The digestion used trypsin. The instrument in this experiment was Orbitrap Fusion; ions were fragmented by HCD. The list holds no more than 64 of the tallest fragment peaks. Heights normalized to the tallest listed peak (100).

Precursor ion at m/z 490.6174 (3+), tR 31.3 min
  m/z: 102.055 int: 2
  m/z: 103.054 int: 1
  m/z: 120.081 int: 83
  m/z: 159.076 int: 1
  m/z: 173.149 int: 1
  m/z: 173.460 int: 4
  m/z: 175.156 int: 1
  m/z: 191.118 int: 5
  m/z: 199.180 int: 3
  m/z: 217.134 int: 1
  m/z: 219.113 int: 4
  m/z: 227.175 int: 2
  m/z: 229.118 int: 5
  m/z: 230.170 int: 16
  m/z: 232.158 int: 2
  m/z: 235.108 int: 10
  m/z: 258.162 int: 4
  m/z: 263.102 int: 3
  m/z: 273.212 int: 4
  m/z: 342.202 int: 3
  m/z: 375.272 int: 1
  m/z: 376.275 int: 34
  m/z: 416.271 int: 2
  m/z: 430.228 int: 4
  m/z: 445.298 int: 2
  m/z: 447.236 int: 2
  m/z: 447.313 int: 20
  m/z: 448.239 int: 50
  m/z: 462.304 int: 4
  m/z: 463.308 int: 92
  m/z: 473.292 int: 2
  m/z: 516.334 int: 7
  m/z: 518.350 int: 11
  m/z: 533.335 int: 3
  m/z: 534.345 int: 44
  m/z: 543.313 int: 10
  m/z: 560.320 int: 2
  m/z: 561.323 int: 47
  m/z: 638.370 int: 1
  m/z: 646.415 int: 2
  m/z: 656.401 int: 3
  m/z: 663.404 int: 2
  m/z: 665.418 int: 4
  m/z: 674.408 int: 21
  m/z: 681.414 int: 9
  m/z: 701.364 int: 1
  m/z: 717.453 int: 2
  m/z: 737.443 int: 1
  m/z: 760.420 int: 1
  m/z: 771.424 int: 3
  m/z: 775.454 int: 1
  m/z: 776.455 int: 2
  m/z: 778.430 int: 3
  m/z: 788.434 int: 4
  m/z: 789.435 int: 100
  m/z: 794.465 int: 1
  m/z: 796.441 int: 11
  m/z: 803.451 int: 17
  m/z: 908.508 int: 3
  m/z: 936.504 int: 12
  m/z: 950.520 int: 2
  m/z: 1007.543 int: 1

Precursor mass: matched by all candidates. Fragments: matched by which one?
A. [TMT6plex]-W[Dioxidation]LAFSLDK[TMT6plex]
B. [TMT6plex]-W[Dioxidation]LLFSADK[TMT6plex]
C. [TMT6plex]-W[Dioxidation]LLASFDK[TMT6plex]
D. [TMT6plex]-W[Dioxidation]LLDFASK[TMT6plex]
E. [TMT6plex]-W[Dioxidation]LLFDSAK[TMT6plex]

Candidate D. b and y ions matched: 3 for A, 6 for B, 6 for C, 12 for D and 8 for E.

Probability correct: 0.90
Interpreted peaks:
376.275: y1
463.308: y2
232.158: y2^2
534.345: y3
681.414: y4
796.441: y5
448.239: b1
561.323: b2
674.408: b3
789.435: b4
936.504: b5
1007.543: b6
445.298: y2-H2O
516.334: y3-H2O
663.404: y4-H2O
778.430: y5-H2O
543.313: b2-H2O
656.401: b3-H2O
771.424: b4-H2O
646.415: a3
908.508: a5
159.076: internal AS
191.118: internal FA-CO
199.180: internal LL-CO
219.113: internal FA
227.175: internal LL
229.118: internal LD
235.108: internal DF-CO
263.102: internal DF
342.202: internal LLD
120.081: imm F
230.170: intact tag